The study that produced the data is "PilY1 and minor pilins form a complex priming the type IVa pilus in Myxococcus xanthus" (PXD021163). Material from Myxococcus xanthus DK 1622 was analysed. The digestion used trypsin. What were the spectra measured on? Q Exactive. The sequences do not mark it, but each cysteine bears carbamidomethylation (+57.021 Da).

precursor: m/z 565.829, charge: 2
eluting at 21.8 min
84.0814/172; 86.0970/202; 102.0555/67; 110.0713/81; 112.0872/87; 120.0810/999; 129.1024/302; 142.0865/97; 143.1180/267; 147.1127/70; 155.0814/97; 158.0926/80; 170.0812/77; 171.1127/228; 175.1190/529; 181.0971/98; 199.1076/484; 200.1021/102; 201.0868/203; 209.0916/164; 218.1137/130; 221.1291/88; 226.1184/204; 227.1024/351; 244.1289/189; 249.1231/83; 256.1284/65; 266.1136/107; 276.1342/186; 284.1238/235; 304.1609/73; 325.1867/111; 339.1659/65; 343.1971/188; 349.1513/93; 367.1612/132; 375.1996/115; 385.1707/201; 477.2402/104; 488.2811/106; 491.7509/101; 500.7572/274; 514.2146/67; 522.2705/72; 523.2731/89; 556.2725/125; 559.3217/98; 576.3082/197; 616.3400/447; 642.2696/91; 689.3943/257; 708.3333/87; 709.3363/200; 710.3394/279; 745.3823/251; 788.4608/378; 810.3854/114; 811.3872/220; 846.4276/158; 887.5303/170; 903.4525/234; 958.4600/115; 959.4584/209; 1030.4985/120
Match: DKVVLVTGGSR
Estimated probability: 0.99
Intensity explained: 28% | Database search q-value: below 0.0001 | Source protein: 3-oxoacyl-[acyl-carrier-protein] reductase (fabG, Q1D341) | Species: Myxococcus xanthus | Observed mass: 1129.643 Da
Assignments: 84.0814 [Imm-K-NH3]; 86.0970 [Imm-L/I]; 112.0872 [Imm-R-NH3]; 158.0926 [y1-NH3]; 175.1190 [y1]; 226.1184 [b2-H2O]; 227.1024 [b2-NH3]; 244.1289 [b2]; 325.1867 [b3-H2O]; 343.1971 [b3]; 477.2402 [y5]; 576.3082 [y6]; 689.3943 [y7]; 788.4608 [y8]; 887.5303 [y9]